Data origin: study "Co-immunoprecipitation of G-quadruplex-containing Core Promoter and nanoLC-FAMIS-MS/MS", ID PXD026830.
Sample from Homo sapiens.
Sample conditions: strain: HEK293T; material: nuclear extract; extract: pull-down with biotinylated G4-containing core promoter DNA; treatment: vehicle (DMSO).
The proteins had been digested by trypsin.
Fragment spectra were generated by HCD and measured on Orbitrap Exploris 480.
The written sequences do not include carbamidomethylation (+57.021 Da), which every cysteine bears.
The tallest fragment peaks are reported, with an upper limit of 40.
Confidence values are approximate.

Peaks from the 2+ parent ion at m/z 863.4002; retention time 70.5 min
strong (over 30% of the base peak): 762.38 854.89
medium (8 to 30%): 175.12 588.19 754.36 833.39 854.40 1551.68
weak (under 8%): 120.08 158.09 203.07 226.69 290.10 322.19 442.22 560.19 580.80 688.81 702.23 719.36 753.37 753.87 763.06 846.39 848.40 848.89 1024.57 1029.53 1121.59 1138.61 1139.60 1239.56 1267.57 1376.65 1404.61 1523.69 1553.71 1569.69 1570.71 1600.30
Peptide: SDSFENPVLQQHFR, carrying a sodium ion in place of a proton (+21.982 Da) at an undetermined site (90%)
Source protein: X-ray repair cross-complementing protein 6 (XRCC6, P12956)
Residues: 475-488
Species: Homo sapiens
Fragment assignments: y1 175.12, y2 322.19, y8 1024.57, y9 1138.61, y12^2+ 762.38, b2 203.07, b3 290.10, b5 588.19, b6 702.23, b11 1267.57, b12 1404.61, b13 1551.68, y1-17 158.09, y3-17 442.22, y9-17 1121.59, y12-18^2+ 753.37, y12-17^2+ 753.87, a5 560.19, a11 1239.56, a13 1523.69, p-18^2+ 854.40, p-17^2+ 854.89, Imm-F 120.08